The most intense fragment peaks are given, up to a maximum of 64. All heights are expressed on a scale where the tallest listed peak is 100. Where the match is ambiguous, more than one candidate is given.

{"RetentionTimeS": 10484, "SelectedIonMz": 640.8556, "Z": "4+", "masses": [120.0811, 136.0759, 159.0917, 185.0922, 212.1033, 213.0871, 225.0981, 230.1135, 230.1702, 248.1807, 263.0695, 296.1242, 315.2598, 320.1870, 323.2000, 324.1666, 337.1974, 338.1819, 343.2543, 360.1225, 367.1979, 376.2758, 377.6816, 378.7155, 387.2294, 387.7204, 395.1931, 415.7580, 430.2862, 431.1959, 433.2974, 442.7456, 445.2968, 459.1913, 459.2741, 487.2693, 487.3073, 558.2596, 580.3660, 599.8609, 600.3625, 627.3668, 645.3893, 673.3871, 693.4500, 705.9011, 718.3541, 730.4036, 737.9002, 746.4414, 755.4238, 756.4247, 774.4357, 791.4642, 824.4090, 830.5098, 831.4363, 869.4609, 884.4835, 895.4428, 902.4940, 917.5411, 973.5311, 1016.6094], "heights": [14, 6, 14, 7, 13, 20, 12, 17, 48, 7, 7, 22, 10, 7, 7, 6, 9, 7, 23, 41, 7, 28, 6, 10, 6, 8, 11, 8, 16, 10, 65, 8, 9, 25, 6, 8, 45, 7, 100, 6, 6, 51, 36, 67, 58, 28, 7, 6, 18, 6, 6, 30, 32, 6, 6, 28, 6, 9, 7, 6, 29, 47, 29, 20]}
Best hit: (tmt)-ISGWTQALPDM(ox)VVSHLFGK(tmt) [99%]
PTMs: a TMT 6/10/11-plex tag on the N-terminus, oxidation on M11 and a TMT 6/10/11-plex tag on K19 | Chemical formula: C112[13C]8H188N26[15N]2O31S | Monoisotopic mass: 2559.3925 Da | Error: +0.3 ppm | Matched intensity: 79% | Protein match: Protein NDRG1 (NDRG1, Q92597) | Protein positions: 180-198 | Species: Homo sapiens | Measured neutral mass: 2559.393 Da | Residues the ladder does not order: P9-V12
Fragment ions: y1 376.2758, y2 433.2974, y3 580.3660, y4 693.4500, y5 830.5098, y5^2+ 415.7580, y6 917.5411, y6^2+ 459.2741, y7 1016.6094, y11^2+ 737.9002, b1 343.2543, b2 430.2862, b3 487.3073, b4 673.3871, b5 774.4357, b6 902.4940, b7 973.5311, y11-CH4SO^2+ 705.9011, b5-H2O 756.4247, b6-H2O 884.4835, a1 315.2598, a4 645.3893, a5 746.4414, int(PD-CO) 185.0922, int(TQ-H2O) 212.1033, int(PD) 213.0871, int(SH) 225.0981, int(TQ) 230.1135, int(DM(ox)) 263.0695, int(VSH) 324.1666, int(SHL) 338.1819, int(PDM(ox)) 360.1225, int(PDM(ox)V) 459.1913, int(PDM(ox)VV) 558.2596, Imm-F 120.0811, Imm-W 159.0917, cleaved tag 230.1702

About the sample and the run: Biological source: Homo sapiens. Conditions of this sample: material: lung tissue; clinical group: never-smoker lung adenocarcinoma without EGFR or ALK alteration; extract: tryptic peptides, high-pH reversed-phase fraction, global proteome; fraction: 1. Digestion enzyme: trypsin. Fragmentation was carried out by HCD, with Q Exactive as the instrument.